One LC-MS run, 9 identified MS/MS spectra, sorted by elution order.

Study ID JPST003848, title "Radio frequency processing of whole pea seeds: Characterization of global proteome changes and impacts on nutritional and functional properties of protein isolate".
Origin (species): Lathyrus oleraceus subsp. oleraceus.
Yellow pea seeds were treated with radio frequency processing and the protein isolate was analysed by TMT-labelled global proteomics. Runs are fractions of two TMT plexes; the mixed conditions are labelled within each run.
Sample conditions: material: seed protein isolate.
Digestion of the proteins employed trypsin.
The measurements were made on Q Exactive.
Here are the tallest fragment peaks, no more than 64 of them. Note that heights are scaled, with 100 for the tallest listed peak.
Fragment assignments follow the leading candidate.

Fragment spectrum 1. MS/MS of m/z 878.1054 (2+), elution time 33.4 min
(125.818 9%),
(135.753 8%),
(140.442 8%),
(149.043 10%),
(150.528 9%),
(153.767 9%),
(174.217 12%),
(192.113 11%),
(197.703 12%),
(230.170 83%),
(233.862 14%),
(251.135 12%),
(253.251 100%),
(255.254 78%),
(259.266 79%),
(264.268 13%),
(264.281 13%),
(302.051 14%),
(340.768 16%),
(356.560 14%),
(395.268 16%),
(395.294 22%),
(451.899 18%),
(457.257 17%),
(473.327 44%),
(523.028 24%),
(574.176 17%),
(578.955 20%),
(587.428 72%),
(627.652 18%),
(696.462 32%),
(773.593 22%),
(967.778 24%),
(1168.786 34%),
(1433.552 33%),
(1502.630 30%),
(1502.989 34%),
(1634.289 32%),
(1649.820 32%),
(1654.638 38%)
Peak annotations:
| m/z | ion |
|---|---|
| 230.17 | tag ion |
| 473.33 | y2 |
| 587.43 | b1 |
| 1168.79 | y7 |
Top candidate: [TMT6plex]-K[TMT6plex]PAVAK[TMT6plex]PK[TMT6plex]
P(correct): 0.85

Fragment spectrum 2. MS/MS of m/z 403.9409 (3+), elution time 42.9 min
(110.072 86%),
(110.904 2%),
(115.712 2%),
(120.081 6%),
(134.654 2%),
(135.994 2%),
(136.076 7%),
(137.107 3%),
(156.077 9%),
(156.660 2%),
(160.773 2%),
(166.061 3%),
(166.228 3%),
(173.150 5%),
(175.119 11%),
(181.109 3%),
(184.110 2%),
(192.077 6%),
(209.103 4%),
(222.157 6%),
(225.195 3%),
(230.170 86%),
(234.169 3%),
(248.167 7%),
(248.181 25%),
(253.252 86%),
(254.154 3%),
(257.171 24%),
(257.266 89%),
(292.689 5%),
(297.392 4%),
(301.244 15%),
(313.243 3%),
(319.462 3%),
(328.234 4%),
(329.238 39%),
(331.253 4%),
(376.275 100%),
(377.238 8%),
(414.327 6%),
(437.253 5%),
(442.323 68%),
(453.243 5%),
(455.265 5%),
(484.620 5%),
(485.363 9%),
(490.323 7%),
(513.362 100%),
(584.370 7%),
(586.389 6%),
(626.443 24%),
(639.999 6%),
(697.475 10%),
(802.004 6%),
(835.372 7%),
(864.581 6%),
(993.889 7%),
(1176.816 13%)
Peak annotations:
| m/z | ion |
|---|---|
| 110.07 | Imm-H |
| 181.11 | internal AH-CO |
| 209.10 | internal AH |
| 230.17 | tag ion |
| 257.17 | y2 2+ |
| 292.69 | y3 2+ |
| 301.24 | a1 |
| 329.24 | b1 |
| 376.28 | y1 |
| 414.33 | a2 |
| 442.32 | b2 |
| 485.36 | a3 |
| 513.36 | b3 |
| 584.37 | y3 |
| 626.44 | b4 |
| 697.48 | b5 |
Top candidate: [TMT6plex]-VLALAHK[TMT6plex]
P(correct): 0.99
Source protein: Manganese-transporting ATPase pdr2 (KIW84_051840, A0A9D5AGJ7)

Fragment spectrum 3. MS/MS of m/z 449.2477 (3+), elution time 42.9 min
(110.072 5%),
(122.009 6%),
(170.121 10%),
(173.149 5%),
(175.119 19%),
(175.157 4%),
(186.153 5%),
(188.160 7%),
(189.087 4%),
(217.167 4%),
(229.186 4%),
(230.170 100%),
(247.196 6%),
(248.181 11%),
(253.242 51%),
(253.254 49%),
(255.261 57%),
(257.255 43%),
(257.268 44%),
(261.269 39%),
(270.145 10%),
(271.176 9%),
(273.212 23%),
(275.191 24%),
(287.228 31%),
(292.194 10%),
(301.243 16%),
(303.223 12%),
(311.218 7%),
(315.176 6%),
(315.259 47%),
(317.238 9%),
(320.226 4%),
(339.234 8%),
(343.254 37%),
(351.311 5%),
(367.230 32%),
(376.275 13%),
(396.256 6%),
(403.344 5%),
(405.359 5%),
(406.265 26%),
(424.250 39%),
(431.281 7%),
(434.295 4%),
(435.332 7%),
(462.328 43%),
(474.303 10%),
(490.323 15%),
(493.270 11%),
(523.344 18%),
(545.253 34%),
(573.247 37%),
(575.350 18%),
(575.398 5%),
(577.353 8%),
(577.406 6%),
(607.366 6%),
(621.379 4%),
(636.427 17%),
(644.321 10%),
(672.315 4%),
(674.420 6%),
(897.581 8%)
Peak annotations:
| m/z | ion |
|---|---|
| 110.07 | Imm-H |
| 175.12 | y1 |
| 230.17 | tag ion |
| 271.18 | y2-NH3 |
| 339.23 | a1 |
| 367.23 | b1 |
| 396.26 | a2 |
| 424.25 | b2 |
| 474.30 | y4 |
| 545.25 | a3 |
| 573.25 | b3 |
| 575.35 | y5 |
| 644.32 | a4 |
| 672.32 | b4 |
| 674.42 | y6 |
Top candidate: [+229.1629]-HGC[+45.9877]VVTSVLR
P(correct): 0.90
Source protein: Sucrose-phosphatase (KIW84_062492, A0A9D4W606)

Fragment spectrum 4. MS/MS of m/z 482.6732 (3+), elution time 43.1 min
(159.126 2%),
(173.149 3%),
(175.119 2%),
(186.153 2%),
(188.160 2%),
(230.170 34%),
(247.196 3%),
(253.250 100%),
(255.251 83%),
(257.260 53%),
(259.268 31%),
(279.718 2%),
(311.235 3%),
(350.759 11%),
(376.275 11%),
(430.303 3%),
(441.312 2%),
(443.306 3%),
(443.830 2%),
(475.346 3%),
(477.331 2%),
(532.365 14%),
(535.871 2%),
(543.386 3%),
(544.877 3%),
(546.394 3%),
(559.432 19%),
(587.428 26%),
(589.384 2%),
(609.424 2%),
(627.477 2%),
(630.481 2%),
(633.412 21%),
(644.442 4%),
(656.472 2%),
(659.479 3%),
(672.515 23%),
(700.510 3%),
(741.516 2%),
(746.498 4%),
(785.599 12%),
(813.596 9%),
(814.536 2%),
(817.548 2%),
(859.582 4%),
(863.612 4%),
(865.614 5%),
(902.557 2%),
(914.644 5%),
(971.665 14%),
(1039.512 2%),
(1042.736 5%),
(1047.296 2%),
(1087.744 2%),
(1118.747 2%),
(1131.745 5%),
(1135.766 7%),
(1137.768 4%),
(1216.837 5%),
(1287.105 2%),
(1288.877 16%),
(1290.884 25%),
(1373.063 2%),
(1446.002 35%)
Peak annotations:
| m/z | ion |
|---|---|
| 230.17 | tag ion |
| 350.76 | b2 2+ |
| 376.28 | y1 |
| 475.35 | y2 |
| 477.33 | b5-H2O 2+ |
| 532.37 | y3 |
| 535.87 | b6 2+ |
| 559.43 | a1 |
| 587.43 | b1 |
| 633.41 | y4 |
| 672.52 | a2 |
| 700.51 | b2 |
| 746.50 | y5 |
| 785.60 | a3 |
| 813.60 | b3 |
| 859.58 | y6 |
| 914.64 | b4 |
| 971.67 | b5 |
| 1446.00 | precursor |
Top candidate: [TMT6plex]-K[TMT6plex]LITGVK[TMT6plex]
P(correct): 0.99

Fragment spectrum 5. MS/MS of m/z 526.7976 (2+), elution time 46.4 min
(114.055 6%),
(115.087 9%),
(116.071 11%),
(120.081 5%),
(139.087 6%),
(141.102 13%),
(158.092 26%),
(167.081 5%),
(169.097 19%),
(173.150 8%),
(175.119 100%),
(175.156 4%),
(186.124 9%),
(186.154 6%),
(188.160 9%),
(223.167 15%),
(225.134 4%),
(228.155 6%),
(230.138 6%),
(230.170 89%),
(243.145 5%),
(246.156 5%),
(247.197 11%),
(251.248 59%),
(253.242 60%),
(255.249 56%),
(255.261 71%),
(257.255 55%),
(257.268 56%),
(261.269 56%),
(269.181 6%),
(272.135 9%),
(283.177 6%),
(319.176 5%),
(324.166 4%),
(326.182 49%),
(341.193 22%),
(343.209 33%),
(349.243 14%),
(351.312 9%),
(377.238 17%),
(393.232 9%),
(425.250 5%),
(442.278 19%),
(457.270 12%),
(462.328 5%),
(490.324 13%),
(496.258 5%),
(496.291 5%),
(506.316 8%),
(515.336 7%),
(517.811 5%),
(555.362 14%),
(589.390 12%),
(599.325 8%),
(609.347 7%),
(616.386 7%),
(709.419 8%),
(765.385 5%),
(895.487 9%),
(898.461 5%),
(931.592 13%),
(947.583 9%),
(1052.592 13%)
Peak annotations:
| m/z | ion |
|---|---|
| 158.09 | y1-NH3 |
| 175.12 | y1 |
| 230.17 | tag ion |
| 515.34 | b3 |
| 616.39 | b4 |
| 765.39 | b5 |
Top candidate: [+229.1629]-ITATC[+45.9877]IR
P(correct): 0.90
Source protein: aspartate-semialdehyde dehydrogenase (KIW84_070154, A0A9D4VFF3)

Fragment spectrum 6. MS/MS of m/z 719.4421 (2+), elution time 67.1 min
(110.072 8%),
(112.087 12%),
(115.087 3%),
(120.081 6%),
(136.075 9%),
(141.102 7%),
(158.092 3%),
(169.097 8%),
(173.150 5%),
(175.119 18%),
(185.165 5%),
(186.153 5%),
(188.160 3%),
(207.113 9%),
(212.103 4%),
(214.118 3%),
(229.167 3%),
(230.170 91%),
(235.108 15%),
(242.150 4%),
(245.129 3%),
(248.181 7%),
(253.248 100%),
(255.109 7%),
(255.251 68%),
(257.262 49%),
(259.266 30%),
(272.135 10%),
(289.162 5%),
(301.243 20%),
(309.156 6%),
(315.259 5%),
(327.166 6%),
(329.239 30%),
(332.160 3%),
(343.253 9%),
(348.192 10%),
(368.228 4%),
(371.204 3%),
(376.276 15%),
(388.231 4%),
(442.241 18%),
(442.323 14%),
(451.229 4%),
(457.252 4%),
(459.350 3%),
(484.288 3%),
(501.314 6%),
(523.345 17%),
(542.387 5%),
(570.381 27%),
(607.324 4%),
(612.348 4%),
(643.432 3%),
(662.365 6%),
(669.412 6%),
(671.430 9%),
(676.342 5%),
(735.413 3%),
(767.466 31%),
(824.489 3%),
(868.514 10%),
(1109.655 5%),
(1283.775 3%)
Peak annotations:
| m/z | ion |
|---|---|
| 120.08 | Imm-F |
| 230.17 | tag ion |
| 301.24 | a1 |
| 309.16 | internal QTP-H2O |
| 327.17 | internal QTP |
| 329.24 | b1 |
| 376.28 | y1 |
| 442.32 | b2 |
| 523.35 | y2 |
| 542.39 | a3 |
| 570.38 | b3 |
| 643.43 | a4 |
| 671.43 | b4 |
| 767.47 | y4 |
| 868.51 | y5 |
| 1109.66 | y7 |
Top candidate: [TMT6plex]-VLQTPFFK[TMT6plex]
P(correct): 0.90
Source protein: Nitronate monooxygenase domain-containing protein (KIW84_053655, A0A9D4WTB2)

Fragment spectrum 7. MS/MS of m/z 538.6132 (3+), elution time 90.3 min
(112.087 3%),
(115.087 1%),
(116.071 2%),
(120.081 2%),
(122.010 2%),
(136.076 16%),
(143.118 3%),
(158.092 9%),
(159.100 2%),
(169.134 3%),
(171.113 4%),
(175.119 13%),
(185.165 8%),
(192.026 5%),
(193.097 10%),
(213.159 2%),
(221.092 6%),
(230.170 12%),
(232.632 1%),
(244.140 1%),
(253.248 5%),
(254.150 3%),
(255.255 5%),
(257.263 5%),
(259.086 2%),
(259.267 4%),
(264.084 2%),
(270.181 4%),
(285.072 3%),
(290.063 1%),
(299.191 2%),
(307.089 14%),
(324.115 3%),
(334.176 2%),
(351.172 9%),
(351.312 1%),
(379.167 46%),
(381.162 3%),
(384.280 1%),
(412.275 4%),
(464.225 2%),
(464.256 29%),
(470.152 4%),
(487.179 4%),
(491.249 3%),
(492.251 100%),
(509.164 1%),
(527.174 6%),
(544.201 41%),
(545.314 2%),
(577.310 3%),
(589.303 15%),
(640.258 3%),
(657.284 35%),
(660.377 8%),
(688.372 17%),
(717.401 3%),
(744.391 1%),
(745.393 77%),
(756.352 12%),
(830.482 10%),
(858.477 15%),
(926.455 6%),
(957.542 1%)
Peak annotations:
| m/z | ion |
|---|---|
| 112.09 | Imm-R-NH3 |
| 136.08 | Imm-Y |
| 143.12 | internal GL-CO |
| 158.09 | y1-NH3 |
| 171.11 | internal GL |
| 175.12 | y1 |
| 185.17 | internal LV-CO |
| 193.10 | internal GY-CO |
| 213.16 | internal LV |
| 221.09 | internal GY |
| 230.17 | tag ion |
| 254.15 | internal PVG |
| 270.18 | internal VGL |
| 307.09 | y2-NH3 |
| 324.12 | y2 |
| 334.18 | internal IGY |
| 351.17 | a1 |
| 379.17 | b1 |
| 464.26 | a2 |
| 470.15 | y3-NH3 |
| 487.18 | y3 |
| 492.25 | b2 |
| 527.17 | y4-NH3 |
| 544.20 | y4 |
| 589.30 | b3 |
| 640.26 | y5-NH3 |
| 657.28 | y5 |
| 660.38 | a4 |
| 688.37 | b4 |
| 717.40 | a5 |
| 745.39 | b5 |
| 756.35 | y6 |
| 830.48 | a6 |
| 858.48 | b6 |
| 926.46 | y8 |
| 957.54 | b7 |
Top candidate: [+229.1629]-C[+45.9877]IPVGLVIGYC[+45.9877]R
P(correct): 0.90

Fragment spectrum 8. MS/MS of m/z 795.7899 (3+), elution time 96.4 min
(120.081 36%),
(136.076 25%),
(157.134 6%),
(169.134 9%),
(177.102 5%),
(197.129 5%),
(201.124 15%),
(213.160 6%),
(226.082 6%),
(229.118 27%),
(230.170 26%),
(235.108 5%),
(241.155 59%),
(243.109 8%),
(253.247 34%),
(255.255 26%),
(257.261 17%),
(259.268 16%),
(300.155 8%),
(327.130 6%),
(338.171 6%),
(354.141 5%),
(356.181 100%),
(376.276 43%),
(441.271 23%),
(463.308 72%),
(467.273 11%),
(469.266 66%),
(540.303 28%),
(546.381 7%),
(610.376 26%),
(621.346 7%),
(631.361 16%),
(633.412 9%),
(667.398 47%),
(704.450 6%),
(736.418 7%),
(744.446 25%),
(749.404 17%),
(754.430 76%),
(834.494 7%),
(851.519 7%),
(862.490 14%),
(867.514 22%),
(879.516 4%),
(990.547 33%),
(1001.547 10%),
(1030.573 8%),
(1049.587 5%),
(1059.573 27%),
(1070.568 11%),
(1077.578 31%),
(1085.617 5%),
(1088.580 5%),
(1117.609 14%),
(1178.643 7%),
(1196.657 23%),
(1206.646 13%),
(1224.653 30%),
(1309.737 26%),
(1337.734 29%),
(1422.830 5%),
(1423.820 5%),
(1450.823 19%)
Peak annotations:
| m/z | ion |
|---|---|
| 120.08 | Imm-F |
| 230.17 | tag ion |
| 376.28 | y1 |
| 546.38 | y3 |
| 631.36 | b4 |
| 633.41 | y4 |
| 704.45 | y5 |
| 744.45 | b5 |
| 834.49 | y6-NH3 |
| 851.52 | y6 |
| 1001.55 | b7 |
| 1070.57 | b8-H2O |
| 1085.62 | y8 |
| 1088.58 | b8 |
Top candidate: [TMT6plex]-SSNIIQESLVSFFASGLK[TMT6plex]
P(correct): 0.90
Source protein: TOG domain-containing protein (KIW84_030259, A0A9D5AZ25)

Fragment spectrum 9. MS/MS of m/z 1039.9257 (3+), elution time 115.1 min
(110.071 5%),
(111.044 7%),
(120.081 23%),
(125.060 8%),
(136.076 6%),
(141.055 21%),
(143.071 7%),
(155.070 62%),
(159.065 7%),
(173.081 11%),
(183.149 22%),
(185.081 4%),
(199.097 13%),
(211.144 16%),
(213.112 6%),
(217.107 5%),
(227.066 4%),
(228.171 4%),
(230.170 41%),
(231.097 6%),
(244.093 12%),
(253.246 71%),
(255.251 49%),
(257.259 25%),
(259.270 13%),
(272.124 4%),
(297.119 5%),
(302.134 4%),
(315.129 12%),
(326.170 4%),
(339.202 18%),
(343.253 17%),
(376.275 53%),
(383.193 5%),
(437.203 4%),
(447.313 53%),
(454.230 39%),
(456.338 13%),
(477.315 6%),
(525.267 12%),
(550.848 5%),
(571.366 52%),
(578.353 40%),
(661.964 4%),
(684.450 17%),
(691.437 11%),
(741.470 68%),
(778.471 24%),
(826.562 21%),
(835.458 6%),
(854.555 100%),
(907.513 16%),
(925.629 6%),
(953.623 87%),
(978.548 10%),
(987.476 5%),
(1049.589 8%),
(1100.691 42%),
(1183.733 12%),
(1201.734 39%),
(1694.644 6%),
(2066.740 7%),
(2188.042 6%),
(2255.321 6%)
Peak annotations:
| m/z | ion |
|---|---|
| 120.08 | Imm-F |
| 183.15 | internal PI-CO |
| 211.14 | internal PI |
| 230.17 | tag ion |
| 231.10 | internal TE |
| 244.09 | internal QD |
| 272.12 | internal EAA |
| 302.13 | internal TEA |
| 315.13 | internal QDA |
| 339.20 | internal PIQ |
| 343.25 | b1 |
| 376.28 | y1 |
| 447.31 | y2 |
| 454.23 | internal PIQD |
| 456.34 | b2 |
| 525.27 | internal PIQDA |
| 571.37 | b3 |
| 578.35 | y3 |
| 684.45 | b4 |
| 691.44 | y4 |
| 741.47 | b5 |
| 778.47 | y5 |
| 826.56 | a6 |
| 854.56 | b6 |
| 907.51 | y6 |
| 925.63 | a7 |
| 953.62 | b7 |
| 978.55 | y7 |
| 1049.59 | y8 |
| 1100.69 | b8 |
| 1183.73 | b9-H2O |
| 1201.73 | b9 |
Top candidate: [TMT6plex]-LIDLGLVFTPIQDAITEAAESLMAK[TMT6plex]
P(correct): 0.99
Source protein: NAD-dependent epimerase/dehydratase domain-containing protein (KIW84_014678, A0A9D5BNQ3)